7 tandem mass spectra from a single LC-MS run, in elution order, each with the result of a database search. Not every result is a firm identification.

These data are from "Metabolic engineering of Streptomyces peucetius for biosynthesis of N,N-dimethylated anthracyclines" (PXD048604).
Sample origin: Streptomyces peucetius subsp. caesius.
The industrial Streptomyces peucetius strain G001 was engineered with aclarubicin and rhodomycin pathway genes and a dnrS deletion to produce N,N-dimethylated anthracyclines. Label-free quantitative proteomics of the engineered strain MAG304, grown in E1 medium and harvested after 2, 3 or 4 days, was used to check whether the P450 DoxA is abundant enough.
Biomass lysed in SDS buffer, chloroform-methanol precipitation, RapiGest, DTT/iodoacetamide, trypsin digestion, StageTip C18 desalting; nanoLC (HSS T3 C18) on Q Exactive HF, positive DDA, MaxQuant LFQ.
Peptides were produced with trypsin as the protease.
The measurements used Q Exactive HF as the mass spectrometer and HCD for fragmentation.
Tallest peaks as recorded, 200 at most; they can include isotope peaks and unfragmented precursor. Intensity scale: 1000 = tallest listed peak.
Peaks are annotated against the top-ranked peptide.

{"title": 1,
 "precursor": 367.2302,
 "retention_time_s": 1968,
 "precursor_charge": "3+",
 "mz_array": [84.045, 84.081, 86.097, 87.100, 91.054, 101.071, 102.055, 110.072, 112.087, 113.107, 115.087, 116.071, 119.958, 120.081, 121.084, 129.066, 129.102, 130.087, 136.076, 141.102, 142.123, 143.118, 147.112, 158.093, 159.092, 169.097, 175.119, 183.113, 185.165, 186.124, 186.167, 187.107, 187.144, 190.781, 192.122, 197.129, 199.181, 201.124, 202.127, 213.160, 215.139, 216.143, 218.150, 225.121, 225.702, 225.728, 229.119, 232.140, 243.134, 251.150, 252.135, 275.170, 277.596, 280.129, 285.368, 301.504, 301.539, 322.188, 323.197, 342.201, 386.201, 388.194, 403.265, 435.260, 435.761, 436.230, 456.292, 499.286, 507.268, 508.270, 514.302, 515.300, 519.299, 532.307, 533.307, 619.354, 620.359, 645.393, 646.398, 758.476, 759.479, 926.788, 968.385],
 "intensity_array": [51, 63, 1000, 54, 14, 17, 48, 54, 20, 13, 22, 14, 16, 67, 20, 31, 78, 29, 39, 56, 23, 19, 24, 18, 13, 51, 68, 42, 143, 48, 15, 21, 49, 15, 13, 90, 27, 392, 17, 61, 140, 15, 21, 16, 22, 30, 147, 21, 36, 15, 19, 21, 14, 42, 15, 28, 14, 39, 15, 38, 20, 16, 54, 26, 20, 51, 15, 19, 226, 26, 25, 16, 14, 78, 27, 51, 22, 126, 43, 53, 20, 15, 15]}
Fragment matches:
86.10,imm L/I
201.12,y(2)-17
229.12,internal-VE
185.17,a(2)
215.14,internal-EI-28
645.39,y(5)
532.31,y(4)
129.10,y(1)-18
84.08,imm K-17
213.16,b(2)
87.10,imm L/I+i
403.27,y(3)
758.48,y(6)
84.05,imm E-18
102.06,imm E
646.40,y(5)+i
342.20,b(3)
243.13,internal-EI
130.09,y(1)-17
533.31,y(4)+i
435.26,y(7)-18(2+)
514.30,y(4)-18
147.11,y(1)
218.15,y(2)
386.20,internal-EK[Carbamidomethyl]A
759.48,y(6)+i
435.76,y(7)-18(2+)+i
499.29,internal-LEK[Carbamidomethyl]A
202.13,y(2)-17+i
515.30,y(4)-18+i
225.12,internal-EI-18
216.14,internal-EI-28+i
323.20,y(5)(2+)
186.17,a(2)+i
Best candidate: IVEILEK[Carbamidomethyl]AK (confidence 70%) or none of these (confidence 30%)

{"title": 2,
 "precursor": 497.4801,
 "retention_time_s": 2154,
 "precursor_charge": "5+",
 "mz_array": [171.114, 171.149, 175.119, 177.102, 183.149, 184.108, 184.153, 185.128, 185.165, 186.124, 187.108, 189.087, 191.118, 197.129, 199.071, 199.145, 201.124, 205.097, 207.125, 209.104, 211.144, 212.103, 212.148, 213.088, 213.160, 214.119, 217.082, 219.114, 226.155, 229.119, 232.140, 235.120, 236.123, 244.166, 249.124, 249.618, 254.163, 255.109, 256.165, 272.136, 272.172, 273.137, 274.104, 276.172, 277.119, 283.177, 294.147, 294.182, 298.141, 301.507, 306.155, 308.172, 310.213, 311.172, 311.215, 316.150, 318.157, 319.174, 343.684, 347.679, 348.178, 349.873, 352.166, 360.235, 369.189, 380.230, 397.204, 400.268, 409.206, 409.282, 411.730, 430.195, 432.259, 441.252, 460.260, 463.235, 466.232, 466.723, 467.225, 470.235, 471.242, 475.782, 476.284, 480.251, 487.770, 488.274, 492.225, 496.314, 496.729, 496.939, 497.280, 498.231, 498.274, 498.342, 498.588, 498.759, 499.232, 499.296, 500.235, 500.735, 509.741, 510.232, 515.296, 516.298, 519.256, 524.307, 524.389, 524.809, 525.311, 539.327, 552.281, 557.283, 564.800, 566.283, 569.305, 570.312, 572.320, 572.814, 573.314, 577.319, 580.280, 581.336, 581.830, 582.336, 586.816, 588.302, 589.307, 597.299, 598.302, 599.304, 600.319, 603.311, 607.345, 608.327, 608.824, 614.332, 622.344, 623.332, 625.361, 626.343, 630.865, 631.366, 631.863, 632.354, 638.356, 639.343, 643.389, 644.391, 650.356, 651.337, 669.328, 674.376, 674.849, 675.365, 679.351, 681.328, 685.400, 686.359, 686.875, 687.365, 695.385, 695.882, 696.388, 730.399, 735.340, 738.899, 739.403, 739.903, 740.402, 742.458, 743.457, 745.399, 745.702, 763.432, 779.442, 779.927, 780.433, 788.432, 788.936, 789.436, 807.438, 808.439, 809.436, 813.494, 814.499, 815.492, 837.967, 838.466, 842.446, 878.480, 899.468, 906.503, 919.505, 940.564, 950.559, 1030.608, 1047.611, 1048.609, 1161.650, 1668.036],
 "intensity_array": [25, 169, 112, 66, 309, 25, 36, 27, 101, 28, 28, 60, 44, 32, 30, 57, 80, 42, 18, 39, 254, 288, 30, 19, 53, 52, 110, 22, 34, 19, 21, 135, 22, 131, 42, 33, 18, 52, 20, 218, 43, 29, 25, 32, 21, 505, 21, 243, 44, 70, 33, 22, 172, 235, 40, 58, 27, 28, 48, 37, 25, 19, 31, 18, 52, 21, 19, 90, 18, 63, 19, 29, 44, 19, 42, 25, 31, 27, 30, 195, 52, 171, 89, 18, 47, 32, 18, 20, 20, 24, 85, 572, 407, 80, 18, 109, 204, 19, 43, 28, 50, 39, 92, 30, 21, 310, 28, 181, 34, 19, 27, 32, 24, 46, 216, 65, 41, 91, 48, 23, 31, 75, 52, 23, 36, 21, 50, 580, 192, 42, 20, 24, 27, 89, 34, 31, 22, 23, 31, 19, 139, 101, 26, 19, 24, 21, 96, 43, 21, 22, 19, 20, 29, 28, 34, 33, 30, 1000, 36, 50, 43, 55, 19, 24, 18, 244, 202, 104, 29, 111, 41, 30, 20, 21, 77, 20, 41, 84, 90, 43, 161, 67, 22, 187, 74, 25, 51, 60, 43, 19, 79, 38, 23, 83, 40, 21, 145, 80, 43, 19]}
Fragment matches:
597.30,b(5)
524.31,y(9)(2+)
738.90,y(13)(2+)
311.17,internal-VNP
272.14,b(2)
569.31,a(5)
739.40,y(13)(2+)+i
598.30,b(5)+i
813.49,y(7)
524.81,y(9)(2+)+i
310.21,internal-VPL
475.78,y(8)(2+)
807.44,b(7)
1047.61,y(9)
630.87,y(11)(2+)
244.17,y(2)
742.46,y(6)
739.90,y(13)(2+)+2i
631.37,y(11)(2+)+i
643.39,y(5)
515.30,y(4)
572.81,y(10)-17(2+)
788.94,y(14)(2+)+i
400.27,y(3)
476.28,y(8)(2+)+i
788.43,y(14)(2+)
1048.61,y(9)+i
779.44,a(7)
581.34,y(10)(2+)
814.50,y(7)+i
808.44,b(7)+i
570.31,a(5)+i
409.28,internal-VPLV
838.47,y(15)(2+)+i
316.15,internal-VSE
695.88,y(12)(2+)+i
255.11,b(2)-17
369.19,b(3)
837.97,y(15)(2+)
573.31,y(10)-17(2+)+i
298.14,internal-VSE-18
644.39,y(5)+i
695.39,y(12)(2+)
789.44,y(14)(2+)+2i
1161.65,y(10)
599.30,b(5)+2i
780.43,y(14)-17(2+)+i
743.46,y(6)+i
572.32,y(10)-18(2+)
950.56,y(8)
311.22,internal-VPL+i
906.50,b(8)
347.68,b(6)(2+)
686.88,y(12)-17(2+)
525.31,y(9)(2+)+2i
226.16,y(2)-18
306.16,internal-PHA
249.62,b(4)(2+)
580.28,b(5)-17
352.17,b(3)-17
625.36,internal-PLVVSE
516.30,y(4)+i
740.40,y(13)(2+)+3i
430.20,internal-SEVN
273.14,b(2)+i
631.86,y(11)(2+)+2i
348.18,b(6)(2+)+i
308.17,internal-HAV
622.34,y(11)-17(2+)
809.44,b(7)+2i
779.93,y(14)-17(2+)
496.31,internal-PLVVS
349.87,y(9)(3+)
499.30,internal-VKDR
696.39,y(12)(2+)+2i
Best candidate: RDPEVPLVVSEVNPHAVKDRPK as its M+2 isotope (confidence 99%)
Formula: C109H181N33O33 | Protein: Aspartate-semialdehyde dehydrogenase (asd, A0ABY6IJY3) | Taxon: Streptomyces peucetius

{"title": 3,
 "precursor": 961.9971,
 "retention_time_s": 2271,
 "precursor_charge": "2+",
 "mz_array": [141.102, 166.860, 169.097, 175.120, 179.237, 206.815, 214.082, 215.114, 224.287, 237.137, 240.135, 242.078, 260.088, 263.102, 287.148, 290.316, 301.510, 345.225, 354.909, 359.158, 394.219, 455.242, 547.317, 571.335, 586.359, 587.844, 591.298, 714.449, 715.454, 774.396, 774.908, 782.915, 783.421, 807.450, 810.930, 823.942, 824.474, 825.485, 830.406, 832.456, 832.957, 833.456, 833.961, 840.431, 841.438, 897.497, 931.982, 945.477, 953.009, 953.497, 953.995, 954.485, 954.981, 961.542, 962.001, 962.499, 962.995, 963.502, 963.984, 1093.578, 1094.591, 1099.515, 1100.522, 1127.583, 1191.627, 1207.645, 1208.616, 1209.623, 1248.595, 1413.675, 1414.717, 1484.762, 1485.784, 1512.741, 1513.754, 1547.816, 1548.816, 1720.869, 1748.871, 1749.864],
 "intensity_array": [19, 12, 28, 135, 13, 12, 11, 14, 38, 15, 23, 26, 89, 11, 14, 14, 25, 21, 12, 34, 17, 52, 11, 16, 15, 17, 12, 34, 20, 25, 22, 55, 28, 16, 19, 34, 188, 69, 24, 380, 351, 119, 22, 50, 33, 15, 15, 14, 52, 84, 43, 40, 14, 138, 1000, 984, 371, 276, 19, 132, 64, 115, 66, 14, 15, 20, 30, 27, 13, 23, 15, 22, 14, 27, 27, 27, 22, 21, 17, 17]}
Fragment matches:
962.00,parent(2+)
962.50,parent(2+)+i
832.46,y(15)(2+)
963.00,parent(2+)+2i
832.96,y(15)(2+)+i
963.50,parent(2+)+3i
824.47,y(7)
175.12,y(1)
1093.58,y(10)
833.46,y(15)(2+)+2i
1099.52,b(10)
260.09,b(2)
1100.52,b(10)+i
1094.59,y(10)+i
782.92,y(14)(2+)
823.94,y(15)-17(2+)
359.16,b(3)
169.10,internal-PA
783.42,y(14)(2+)+i
1512.74,b(14)
1547.82,y(14)-17
1513.75,b(14)+i
242.08,b(2)-18
1413.68,b(13)
833.96,y(15)(2+)+3i
1548.82,y(14)-17+i
1720.87,a(16)
141.10,internal-PA-28
1749.86,b(16)+i
1748.87,b(16)
394.22,y(3)-17
807.45,y(7)-17
237.14,internal-VH
Best candidate: [Carbamidomethyl]-SDVPAFRPGDTVNVHVR (confidence 35%) or none of these (confidence 65%)

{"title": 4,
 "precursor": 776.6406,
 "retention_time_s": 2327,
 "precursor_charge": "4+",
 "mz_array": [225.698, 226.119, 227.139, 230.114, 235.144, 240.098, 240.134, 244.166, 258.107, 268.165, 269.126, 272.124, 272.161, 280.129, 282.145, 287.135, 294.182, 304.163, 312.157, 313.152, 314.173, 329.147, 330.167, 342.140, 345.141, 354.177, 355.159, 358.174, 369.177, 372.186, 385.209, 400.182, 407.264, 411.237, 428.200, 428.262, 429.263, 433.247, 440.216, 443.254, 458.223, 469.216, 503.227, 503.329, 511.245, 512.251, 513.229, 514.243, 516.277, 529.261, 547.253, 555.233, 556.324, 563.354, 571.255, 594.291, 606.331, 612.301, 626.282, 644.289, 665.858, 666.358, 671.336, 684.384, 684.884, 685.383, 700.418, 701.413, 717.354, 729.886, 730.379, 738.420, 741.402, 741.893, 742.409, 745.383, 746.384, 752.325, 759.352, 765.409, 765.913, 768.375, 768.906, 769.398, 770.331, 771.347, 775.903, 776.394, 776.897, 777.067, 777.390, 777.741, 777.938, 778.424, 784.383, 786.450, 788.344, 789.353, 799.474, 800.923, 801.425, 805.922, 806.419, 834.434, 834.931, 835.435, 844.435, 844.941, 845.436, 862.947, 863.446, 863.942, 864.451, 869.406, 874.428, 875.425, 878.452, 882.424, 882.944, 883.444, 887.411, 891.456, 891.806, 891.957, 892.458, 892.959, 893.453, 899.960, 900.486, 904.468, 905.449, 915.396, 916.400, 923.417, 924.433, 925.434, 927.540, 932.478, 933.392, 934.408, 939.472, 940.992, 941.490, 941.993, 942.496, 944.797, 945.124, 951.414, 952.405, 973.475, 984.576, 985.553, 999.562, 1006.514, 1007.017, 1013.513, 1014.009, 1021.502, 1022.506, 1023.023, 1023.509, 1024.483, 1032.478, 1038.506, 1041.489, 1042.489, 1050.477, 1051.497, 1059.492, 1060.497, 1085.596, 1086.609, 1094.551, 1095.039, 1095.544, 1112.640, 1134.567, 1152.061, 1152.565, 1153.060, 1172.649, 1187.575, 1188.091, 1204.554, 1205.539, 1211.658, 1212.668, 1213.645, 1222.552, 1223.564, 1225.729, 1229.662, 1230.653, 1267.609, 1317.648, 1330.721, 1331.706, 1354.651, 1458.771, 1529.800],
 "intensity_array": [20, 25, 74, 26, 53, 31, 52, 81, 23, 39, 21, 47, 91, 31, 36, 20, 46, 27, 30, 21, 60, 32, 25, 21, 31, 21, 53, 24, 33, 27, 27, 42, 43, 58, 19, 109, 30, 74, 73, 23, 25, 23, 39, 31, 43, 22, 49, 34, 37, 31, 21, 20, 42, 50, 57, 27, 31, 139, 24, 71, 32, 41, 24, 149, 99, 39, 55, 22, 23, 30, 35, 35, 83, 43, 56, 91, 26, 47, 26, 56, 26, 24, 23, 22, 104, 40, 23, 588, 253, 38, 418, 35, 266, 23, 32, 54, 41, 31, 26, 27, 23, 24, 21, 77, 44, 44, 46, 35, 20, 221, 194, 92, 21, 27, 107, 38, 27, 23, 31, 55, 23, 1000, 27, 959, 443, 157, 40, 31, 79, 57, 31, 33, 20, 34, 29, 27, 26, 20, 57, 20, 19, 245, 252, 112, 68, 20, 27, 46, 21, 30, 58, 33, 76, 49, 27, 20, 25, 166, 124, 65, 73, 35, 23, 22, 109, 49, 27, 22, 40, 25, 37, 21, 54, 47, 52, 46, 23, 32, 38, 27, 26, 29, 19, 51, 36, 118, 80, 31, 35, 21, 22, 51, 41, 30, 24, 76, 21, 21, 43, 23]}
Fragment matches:
891.46,y(17)(2+)
891.96,y(17)(2+)+i
892.46,y(17)(2+)+2i
941.49,y(18)(2+)+i
940.99,y(18)(2+)
862.95,y(16)(2+)
863.45,y(16)(2+)+i
892.96,y(17)(2+)+3i
684.38,y(6)
1211.66,y(11)
941.99,y(18)(2+)+2i
428.26,y(4)
1041.49,b(12)-18
863.94,y(16)(2+)+2i
272.16,b(3)
741.40,y(7)
244.17,a(3)
1212.67,y(11)+i
834.43,y(15)(2+)
942.50,y(18)(2+)+3i
411.24,y(4)-17
904.47,y(8)
742.41,y(7)+i
883.44,y(17)-17(2+)+i
1094.55,y(21)(2+)
1204.55,b(13)-18
1042.49,b(12)-18+i
834.93,y(15)(2+)+i
835.44,y(15)(2+)+2i
741.89,y(13)(2+)
556.32,y(5)
1059.49,b(12)
685.38,y(6)+i
268.17,internal-AVP
1152.57,y(22)(2+)+i
1222.55,b(13)
1152.06,y(22)(2+)
882.94,y(17)-17(2+)
606.33,y(11)(2+)
529.26,internal-PTTGTA
345.14,internal-GTAD
429.26,y(4)+i
1187.58,y(23)(2+)
1153.06,y(22)(2+)+2i
230.11,internal-GTA
458.22,internal-PTTGT
1014.01,y(19)-18(2+)+i
226.12,internal-QP
1060.50,b(12)+i
768.38,y(22)(3+)
805.92,y(14)(2+)
806.42,y(14)(2+)+i
354.18,internal-QQP
864.45,y(16)(2+)+3i
1223.56,b(13)+i
1013.51,y(19)-18(2+)
932.48,y(18)-17(2+)
Best candidate: TAVPTTGTADGSYVGGGQDRPPLYGQQPGVR as its M+1 isotope (confidence 99%)
Formula: C133H208N40O46

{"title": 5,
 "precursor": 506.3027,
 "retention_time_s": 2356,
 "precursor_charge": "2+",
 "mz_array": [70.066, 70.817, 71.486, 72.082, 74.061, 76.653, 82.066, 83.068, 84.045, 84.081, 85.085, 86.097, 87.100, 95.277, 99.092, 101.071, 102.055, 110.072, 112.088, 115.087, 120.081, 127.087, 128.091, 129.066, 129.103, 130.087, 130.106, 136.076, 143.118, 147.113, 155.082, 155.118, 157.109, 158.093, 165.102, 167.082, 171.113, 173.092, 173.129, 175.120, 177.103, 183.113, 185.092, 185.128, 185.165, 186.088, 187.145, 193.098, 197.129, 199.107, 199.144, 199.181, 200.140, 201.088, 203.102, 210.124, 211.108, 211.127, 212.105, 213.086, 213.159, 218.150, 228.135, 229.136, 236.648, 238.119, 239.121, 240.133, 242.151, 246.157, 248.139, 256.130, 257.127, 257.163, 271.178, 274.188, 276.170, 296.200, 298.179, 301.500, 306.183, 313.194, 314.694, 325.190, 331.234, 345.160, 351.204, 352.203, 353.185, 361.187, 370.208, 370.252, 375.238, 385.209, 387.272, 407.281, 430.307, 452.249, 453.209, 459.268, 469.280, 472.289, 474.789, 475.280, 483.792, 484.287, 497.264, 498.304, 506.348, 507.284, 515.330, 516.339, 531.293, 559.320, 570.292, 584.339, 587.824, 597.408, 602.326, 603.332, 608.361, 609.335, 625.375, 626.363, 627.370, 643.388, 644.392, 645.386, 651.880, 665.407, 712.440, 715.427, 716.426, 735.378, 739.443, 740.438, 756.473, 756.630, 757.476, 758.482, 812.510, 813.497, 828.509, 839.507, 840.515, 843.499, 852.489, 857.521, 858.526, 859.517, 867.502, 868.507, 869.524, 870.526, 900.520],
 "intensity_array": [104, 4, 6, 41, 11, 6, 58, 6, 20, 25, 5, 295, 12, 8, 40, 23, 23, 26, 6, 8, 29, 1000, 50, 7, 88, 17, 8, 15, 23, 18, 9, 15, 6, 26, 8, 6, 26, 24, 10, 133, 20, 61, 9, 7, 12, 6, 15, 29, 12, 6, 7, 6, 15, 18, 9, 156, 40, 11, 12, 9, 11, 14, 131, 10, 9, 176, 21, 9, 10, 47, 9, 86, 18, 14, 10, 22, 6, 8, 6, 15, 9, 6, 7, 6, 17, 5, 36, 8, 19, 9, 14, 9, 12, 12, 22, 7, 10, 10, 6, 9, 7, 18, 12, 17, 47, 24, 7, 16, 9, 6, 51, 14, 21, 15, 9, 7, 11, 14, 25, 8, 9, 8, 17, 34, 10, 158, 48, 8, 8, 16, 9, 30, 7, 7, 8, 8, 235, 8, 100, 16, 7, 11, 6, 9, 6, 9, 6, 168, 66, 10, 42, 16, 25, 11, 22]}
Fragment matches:
127.09,a(1)
86.10,imm L/I
756.47,y(6)
238.12,b(2)-18
857.52,y(7)
643.39,y(5)
175.12,y(1)
228.14,a(2)
70.07,imm P
757.48,y(6)+i
256.13,b(2)
858.53,y(7)+i
515.33,y(4)
128.09,a(1)+i
644.39,y(5)+i
72.08,imm V
351.20,b(3)-18
626.36,y(5)-17
158.09,y(1)-17
101.07,imm Q
274.19,y(2)
387.27,y(3)
239.12,b(2)-18+i
84.05,imm Q-17
257.13,internal-QQ
498.30,y(4)-17
758.48,y(6)+2i
257.16,y(2)-17
370.21,internal-IQQ
87.10,imm L/I+i
185.17,internal-LV-28
213.16,internal-LV
74.06,imm T
627.37,y(5)-17+i
229.14,a(2)+i
242.15,internal-IQ
839.51,y(7)-18
155.08,b(1)
739.44,y(6)-17
469.28,internal-QQLV
840.52,y(7)-18+i
112.09,imm R-17
157.11,y(1)-18
Best candidate: [Carbamidomethyl]-PTIQQLVR (confidence 90%)
Formula: C44H78N14O13 | Error: +3.5 ppm | Protein: Small ribosomal subunit protein uS12 (rpsL, A0ABY6ICX0) | Taxon: Streptomyces peucetius

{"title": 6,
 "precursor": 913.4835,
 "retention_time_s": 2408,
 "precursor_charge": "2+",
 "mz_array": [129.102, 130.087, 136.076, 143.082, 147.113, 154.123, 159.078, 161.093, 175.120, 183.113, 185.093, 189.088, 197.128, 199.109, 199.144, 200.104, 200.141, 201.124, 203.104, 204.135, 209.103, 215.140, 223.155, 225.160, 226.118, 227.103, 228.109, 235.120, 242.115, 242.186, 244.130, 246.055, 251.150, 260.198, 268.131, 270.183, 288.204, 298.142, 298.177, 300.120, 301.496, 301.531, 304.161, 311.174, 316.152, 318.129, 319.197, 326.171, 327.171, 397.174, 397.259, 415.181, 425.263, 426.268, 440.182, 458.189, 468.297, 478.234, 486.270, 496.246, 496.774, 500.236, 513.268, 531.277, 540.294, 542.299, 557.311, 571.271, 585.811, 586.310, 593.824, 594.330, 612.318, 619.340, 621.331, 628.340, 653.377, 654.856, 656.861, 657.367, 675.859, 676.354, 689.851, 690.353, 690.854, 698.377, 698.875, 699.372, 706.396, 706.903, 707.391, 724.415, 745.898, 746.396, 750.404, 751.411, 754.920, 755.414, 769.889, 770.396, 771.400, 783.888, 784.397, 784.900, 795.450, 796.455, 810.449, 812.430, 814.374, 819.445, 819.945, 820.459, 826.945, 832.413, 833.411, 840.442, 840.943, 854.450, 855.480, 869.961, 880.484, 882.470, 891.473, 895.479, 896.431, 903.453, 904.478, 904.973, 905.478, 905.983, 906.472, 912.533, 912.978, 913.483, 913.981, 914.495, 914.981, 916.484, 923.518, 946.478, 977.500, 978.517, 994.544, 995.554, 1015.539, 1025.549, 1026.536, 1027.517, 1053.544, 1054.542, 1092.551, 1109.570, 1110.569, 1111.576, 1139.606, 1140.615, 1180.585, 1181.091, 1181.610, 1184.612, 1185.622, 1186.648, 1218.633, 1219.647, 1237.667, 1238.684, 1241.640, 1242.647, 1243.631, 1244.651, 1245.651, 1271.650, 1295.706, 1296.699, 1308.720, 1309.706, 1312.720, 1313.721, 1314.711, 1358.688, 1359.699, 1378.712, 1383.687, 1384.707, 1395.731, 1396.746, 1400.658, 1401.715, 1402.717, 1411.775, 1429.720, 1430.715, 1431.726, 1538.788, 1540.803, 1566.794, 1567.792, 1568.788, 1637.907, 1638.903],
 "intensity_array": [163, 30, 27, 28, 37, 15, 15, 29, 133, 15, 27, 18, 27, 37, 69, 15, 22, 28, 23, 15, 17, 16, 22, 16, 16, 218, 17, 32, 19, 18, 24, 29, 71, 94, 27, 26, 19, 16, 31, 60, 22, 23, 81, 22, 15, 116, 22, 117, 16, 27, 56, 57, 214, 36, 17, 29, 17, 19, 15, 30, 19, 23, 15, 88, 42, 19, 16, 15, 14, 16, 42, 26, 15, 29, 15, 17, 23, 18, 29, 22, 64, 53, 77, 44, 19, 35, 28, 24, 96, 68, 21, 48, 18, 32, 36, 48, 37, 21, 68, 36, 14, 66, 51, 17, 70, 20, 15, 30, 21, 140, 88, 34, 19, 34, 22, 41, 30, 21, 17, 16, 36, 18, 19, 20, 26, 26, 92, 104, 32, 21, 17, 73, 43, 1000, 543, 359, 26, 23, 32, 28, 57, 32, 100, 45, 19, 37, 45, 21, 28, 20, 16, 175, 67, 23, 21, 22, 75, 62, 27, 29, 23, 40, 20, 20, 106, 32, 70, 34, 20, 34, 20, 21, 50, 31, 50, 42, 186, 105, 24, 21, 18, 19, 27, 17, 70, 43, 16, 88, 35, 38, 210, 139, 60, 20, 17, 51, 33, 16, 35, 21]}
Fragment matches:
913.48,parent(2+)
913.98,parent(2+)+i
1429.72,b(13)
1312.72,y(11)
129.10,y(1)-18
819.45,y(14)(2+)
1430.72,b(13)+i
326.17,internal-PEV
1313.72,y(11)+i
904.97,parent-18(2+)+i
706.40,y(12)(2+)
260.20,y(2)
904.48,parent-18(2+)
819.95,y(14)(2+)+i
1401.72,a(13)
706.90,y(12)(2+)+i
783.89,b(14)(2+)
1431.73,b(13)+2i
415.18,b(4)
397.26,y(3)
1566.79,b(14)
1295.71,y(11)-17
840.44,b(15)(2+)
1411.78,y(12)
147.11,y(1)
880.48,b(8)
1402.72,a(13)+i
1637.91,y(14)
832.41,y(7)-17
1567.79,b(14)+i
905.48,parent-18(2+)+2i
1296.70,y(11)-17+i
496.25,b(5)-18
840.94,b(15)(2+)+i
130.09,y(1)-17
161.09,a(2)
656.86,y(11)(2+)
946.48,y(8)
268.13,b(3)-18
136.08,imm Y
397.17,b(4)-18
1140.62,b(10)
657.37,y(11)(2+)+i
833.41,y(7)-17+i
905.98,parent-18(2+)+3i
1271.65,b(11)
1638.90,y(14)+i
1358.69,b(12)
1538.79,a(14)
1359.70,b(12)+i
242.19,y(2)-18
189.09,b(2)
1540.80,y(13)
468.30,y(4)
869.96,y(15)(2+)
1568.79,b(14)+2i
327.17,internal-PEV+i
810.45,y(14)-18(2+)
Best candidate: STPEVPLRPYMSAHLK (confidence 95%)
Formula: C82H132N22O23S | Error: -1.7 ppm
Another precursor seems to contribute: TTDLSAKDAQAAIDHLR [z=2] - y(1) 175.12, b(2) 203.10, y(2) 288.20, b(3) 318.13, y(3) 425.26, y(4) 540.29, y(5) 653.38, y(6) 724.42, y(7) 795.45, y(9) 994.54, y(10) 1109.57, y(11) 1237.67, y(13) 1395.73

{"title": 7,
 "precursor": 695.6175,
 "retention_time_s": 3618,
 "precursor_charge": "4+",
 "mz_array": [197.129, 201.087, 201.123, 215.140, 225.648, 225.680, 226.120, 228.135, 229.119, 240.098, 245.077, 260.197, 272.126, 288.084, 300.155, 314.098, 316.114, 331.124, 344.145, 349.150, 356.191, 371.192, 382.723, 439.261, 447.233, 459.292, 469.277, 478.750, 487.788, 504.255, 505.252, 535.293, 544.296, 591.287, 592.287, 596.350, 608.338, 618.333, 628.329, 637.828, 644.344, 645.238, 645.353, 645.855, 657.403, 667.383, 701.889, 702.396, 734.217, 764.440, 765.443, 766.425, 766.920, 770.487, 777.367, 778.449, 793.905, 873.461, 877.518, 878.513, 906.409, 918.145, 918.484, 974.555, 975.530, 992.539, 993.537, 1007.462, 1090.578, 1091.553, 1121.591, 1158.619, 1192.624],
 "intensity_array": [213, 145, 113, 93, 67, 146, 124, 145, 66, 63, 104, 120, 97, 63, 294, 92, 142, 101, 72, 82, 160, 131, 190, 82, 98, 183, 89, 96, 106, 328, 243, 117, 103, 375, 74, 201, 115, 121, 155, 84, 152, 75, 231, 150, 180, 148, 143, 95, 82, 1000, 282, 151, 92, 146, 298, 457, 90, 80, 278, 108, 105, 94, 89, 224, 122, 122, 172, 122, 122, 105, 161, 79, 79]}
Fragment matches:
764.44,y(8)
300.16,b(3)
765.44,y(8)+i
877.52,y(9)
505.25,internal-PAHGAA
974.56,y(10)-18
596.35,y(6)
382.72,y(8)(2+)
459.29,y(5)
993.54,y(10)+i
1121.59,y(11)
628.33,b(12)-18(2+)
667.38,y(7)
316.11,internal-AED
371.19,b(4)
975.53,y(10)-17
992.54,y(10)
1090.58,y(21)(2+)
260.20,y(2)
793.91,b(15)(2+)
439.26,y(9)(2+)
1192.62,y(12)
Best candidate: DALAEVTHHVVTLAEAEDLPAHGAALK as its M+1 isotope (confidence 90%)
Formula: C122H196N34O40